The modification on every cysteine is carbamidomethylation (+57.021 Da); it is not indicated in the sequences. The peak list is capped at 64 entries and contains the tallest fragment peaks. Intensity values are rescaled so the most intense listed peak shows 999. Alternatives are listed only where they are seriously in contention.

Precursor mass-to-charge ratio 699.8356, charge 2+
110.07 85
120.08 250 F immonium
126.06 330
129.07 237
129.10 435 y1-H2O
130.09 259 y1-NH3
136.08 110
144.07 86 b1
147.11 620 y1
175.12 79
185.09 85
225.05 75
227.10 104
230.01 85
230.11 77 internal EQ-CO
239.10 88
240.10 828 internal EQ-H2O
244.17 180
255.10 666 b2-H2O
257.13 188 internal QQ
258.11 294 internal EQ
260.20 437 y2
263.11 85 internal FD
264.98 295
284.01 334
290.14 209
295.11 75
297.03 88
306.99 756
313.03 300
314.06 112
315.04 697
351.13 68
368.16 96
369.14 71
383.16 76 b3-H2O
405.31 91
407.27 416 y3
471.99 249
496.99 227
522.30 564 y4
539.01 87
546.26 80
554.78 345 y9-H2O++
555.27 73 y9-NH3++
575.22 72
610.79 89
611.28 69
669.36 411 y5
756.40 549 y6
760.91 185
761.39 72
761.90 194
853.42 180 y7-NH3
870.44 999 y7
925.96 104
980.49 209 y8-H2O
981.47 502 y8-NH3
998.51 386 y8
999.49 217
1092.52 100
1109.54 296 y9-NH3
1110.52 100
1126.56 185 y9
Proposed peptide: (+42.01)-TEQQNSFDFLK
Posterior probability: 99%
Elemental formula: C62H91N15O22
Calculated monoisotopic mass: 1397.6463 Da
Precursor mass error: +7.4 ppm
Matched intensity: 59%
Bond coverage: 10 of 10
Protein: E3 ubiquitin-protein ligase TRIM69 (TRIM69, Q86WT6)
Protein positions: 261-271
Species: Homo sapiens
Precursor neutral mass: 1397.657 Da
Stretches of unproven order: none

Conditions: The biological material was derived from Homo sapiens. Enzyme: trypsin. For these spectra the fragmentation method was HCD.